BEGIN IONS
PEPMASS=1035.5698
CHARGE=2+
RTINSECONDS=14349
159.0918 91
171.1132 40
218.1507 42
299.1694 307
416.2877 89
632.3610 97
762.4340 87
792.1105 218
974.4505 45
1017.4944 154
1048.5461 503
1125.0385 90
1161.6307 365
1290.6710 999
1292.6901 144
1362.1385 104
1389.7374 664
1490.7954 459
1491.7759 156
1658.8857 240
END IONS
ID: LALGGPATVEISDTISEVVAK - good
Modified residues: none
Calculated monoisotopic mass: 2069.1256 Da
Error: -0.3 ppm
Share of listed intensity explained: 78%
Ions assigned: 171.1132: int LG, 218.1507: y(2), 299.1694: int ALGG, 416.2877: y(4), 632.3610: y(6), 1048.5461: y(10), 1161.6307: y(11), 1290.6710: y(12), 1389.7374: y(13), 1490.7954: y(14), 1658.8857: y(16)

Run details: Organism: Pseudomonas putida KT2440. The sample: strain: PaW85 (KT2440 isogenic); material: whole cells; genotype: truA deletion; medium: M9 glucose + casamino acids; time: mid-log phase. The proteins underwent trypsin digestion. These spectra were measured on LTQ Orbitrap XL.